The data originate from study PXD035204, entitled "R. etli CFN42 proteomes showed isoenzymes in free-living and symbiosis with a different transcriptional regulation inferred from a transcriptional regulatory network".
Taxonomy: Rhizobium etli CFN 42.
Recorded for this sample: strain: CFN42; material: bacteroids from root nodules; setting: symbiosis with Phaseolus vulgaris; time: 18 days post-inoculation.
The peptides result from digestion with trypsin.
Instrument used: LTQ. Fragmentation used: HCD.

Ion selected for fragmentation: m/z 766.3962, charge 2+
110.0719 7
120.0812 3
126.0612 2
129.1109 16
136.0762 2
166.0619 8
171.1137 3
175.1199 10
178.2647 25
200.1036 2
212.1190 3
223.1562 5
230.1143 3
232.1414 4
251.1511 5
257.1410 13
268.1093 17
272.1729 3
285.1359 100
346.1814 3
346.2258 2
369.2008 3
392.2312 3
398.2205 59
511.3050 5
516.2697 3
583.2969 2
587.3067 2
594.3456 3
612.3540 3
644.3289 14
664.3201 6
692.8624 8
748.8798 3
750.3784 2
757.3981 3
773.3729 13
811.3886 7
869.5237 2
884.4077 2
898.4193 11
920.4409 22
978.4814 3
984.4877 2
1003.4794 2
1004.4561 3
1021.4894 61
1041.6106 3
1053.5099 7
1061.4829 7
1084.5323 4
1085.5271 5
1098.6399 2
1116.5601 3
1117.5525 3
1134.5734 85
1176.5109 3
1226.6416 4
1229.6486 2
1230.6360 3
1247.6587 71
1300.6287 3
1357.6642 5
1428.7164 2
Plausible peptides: {"FHIITFEGAFHGR": "secure"}
Error: +3.0 ppm
Source protein: Acetylornithine aminotransferase (argD, Q2KCV1)
Residues: 122-134
Organism: Rhizobium etli
Residues the ladder does not order: none
Assigned peaks: imm H = 110.07 | imm F = 120.08 | y1 = 175.12 | int HI-28 = 223.16 | y2 = 232.14 | int HI = 251.15 | a2 = 257.14 | b2 = 285.14 | y3 = 369.20 | b3 = 398.22 | b4 = 511.31 | y4 = 516.27 | y5 = 587.31 | b5-18 = 594.35 | b5 = 612.35 | y6 = 644.33 | y12^2 = 692.86 | precursor-18^2 = 757.40 | y7 = 773.37 | y8 = 920.44 | y9-18 = 1003.48 | y9-17 = 1004.46 | y9 = 1021.49 | y10-18 = 1116.56 | y10-17 = 1117.55 | y10 = 1134.57 | y11-18 = 1229.65 | y11-17 = 1230.64 | y11 = 1247.66 | b12 = 1357.66
Probable second peptide in the scan: LGANDYSFGGNFNR [z=2] - b2 = 171.11 | y6 = 664.32 | y7 = 811.39 | y8 = 898.42 | y9 = 1061.48 | y10 = 1176.51